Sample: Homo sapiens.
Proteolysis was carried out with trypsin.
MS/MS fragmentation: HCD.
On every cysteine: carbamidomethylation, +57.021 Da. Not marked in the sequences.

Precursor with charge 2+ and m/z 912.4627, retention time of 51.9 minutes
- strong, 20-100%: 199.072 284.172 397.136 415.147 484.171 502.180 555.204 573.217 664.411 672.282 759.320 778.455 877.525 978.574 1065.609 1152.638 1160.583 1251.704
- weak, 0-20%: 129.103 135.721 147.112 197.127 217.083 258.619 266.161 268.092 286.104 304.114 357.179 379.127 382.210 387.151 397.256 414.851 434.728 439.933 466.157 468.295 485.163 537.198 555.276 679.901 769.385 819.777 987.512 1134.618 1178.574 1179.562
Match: [Gln->pyro-Glu]-QSSESAVSSTVNPVAIHK
How sure: 99%
Also possible: none found
Mods: cyclisation to pyroglutamate on the N-terminus; Calculated mass: 1822.9061 Da; Precursor mass error: +2.6 ppm; Share of listed intensity explained: 84%; Observed mass: 1822.911 Da; Residues the ladder does not order: Q1-S2, P13-V14
Peak labels:
147.112: y1
284.172: y2
397.256: y3
468.295: y4
664.411: y6
778.455: y7
877.525: y8
978.574: y9
1065.609: y10
1152.638: y11
1251.704: y12
199.072: b2
286.104: b3
415.147: b4
502.180: b5
573.217: b6
672.282: b7
759.320: b8
129.103: y1-H2O
266.161: y2-H2O
1134.618: y11-H2O
268.092: b3-H2O
397.136: b4-H2O
484.171: b5-H2O
555.204: b6-H2O
387.151: a4
197.127: internal PV
217.083: internal SE
304.114: internal SSE
382.210: internal NPVA